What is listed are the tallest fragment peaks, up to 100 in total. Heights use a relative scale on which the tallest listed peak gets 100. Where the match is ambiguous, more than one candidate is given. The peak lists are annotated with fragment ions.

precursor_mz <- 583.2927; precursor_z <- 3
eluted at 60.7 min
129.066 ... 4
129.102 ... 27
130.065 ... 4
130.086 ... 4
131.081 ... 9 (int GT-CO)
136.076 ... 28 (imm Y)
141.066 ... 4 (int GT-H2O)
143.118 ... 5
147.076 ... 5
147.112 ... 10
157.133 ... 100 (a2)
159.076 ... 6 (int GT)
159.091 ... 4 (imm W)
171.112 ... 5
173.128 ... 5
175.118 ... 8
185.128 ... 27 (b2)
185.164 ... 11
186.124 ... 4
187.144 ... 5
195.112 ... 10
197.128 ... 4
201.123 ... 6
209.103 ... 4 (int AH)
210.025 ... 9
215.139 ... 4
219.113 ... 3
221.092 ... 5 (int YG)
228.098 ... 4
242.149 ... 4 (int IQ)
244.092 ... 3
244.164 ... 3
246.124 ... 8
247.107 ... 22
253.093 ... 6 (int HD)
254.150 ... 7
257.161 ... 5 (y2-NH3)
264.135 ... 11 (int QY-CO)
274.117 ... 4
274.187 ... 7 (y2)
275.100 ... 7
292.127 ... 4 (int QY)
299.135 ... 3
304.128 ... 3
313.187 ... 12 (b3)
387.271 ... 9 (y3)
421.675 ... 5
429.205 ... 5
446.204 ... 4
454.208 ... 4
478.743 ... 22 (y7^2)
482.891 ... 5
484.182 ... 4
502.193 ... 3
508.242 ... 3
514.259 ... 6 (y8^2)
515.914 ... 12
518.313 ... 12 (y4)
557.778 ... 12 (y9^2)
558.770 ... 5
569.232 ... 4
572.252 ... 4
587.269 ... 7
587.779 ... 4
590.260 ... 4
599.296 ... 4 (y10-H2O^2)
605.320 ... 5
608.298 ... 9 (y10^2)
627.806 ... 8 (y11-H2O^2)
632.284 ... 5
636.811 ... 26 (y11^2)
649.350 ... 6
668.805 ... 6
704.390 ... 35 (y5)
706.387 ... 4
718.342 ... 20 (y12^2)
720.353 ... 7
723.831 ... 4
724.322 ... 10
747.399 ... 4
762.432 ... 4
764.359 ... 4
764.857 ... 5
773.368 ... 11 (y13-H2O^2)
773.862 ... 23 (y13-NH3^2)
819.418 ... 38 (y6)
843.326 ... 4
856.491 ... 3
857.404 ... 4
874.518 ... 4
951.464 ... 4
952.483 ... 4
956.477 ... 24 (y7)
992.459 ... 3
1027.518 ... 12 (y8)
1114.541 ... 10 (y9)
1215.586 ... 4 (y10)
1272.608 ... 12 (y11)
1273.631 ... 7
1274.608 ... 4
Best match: AIQYGTSAHDWMLRV
ID confidence: firm
PTMs: none; Theoretical neutral mass: 1746.8512 Da; Mass error: +2.9 ppm; Intensity explained: 59%; Cleavages seen: 12 of 14; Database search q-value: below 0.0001; Source protein: Branched-chain-amino-acid aminotransferase, mitochondrial (Bcat2, O35854); Protein positions: 379-393; Neutral mass: 1746.856 Da; Order not shown by the fragments: A1-I2, R14-V15

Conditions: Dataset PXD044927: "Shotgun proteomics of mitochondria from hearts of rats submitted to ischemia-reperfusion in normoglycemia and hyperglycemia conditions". The sample was taken from Rattus norvegicus. The sample: material: cardiac mitochondria; treatment: ex vivo ischemia-reperfusion; medium: hyperglycemic Krebs-Henseleit buffer. Cleaved with trypsin. Instrument of acquisition: Q Exactive HF.